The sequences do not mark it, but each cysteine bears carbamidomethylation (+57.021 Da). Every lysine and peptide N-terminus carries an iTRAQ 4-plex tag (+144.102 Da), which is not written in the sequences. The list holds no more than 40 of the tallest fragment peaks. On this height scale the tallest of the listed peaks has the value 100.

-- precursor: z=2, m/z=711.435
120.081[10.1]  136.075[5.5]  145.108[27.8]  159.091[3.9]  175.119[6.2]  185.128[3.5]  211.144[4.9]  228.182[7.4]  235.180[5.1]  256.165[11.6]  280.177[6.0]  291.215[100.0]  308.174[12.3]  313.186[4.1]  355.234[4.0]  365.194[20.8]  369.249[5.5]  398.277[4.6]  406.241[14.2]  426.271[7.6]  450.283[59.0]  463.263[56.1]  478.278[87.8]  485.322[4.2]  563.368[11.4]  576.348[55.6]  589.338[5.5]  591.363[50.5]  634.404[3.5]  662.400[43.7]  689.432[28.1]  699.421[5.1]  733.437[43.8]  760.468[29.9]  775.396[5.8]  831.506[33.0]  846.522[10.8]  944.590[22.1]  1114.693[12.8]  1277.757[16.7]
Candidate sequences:
1. YGLLAAILGDK 99%
Modifications: only the fixed ones
Matched intensity: 89%
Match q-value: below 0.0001
From protein: NADH dehydrogenase [ubiquinone] 1 alpha subcomplex subunit 10, mitochondrial (Ndufa10, Q99LC3)
Position in protein: 38-48
Species: Mus musculus
Neutral mass: 1420.855 Da
Order taken from the database: none
Interpreted peaks:
120.081[10.1][none]  136.075[5.5][Imm-Y]  145.108[27.8][intact tag]  159.091[3.9][none]  175.119[6.2][none]  185.128[3.5][internal LA]  211.144[4.9][none]  228.182[7.4][none]  235.180[5.1][none]  256.165[11.6][internal LAA]  280.177[6.0][a1+]  291.215[100.0][y1+]  308.174[12.3][b1+]  313.186[4.1][none]  355.234[4.0][internal GLLA]  365.194[20.8][b2+]  369.249[5.5][internal LLAA]  398.277[4.6][none]  406.241[14.2][y2+]  426.271[7.6][none]  450.283[59.0][a3+]  463.263[56.1][y3+]  478.278[87.8][b3+]  485.322[4.2][none]  563.368[11.4][a4+]  576.348[55.6][y4+]  589.338[5.5][none]  591.363[50.5][b4+]  634.404[3.5][a5+]  662.400[43.7][b5+]  689.432[28.1][y5+]  699.421[5.1][none]  733.437[43.8][b6+]  760.468[29.9][y6+]  775.396[5.8][none]  831.506[33.0][y7+]  846.522[10.8][b7+]  944.590[22.1][y8+]  1114.693[12.8][y10+]  1277.757[16.7][none]

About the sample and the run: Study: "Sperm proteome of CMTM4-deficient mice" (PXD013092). Species sampled: Mus musculus. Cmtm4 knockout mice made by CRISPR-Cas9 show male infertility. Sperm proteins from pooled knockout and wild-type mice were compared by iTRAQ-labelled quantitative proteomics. Conditions of this sample: material: sperm; itraq mix: Cmtm4 knockout and wild type. Protease for the digest: trypsin. Which instrument? Q Exactive.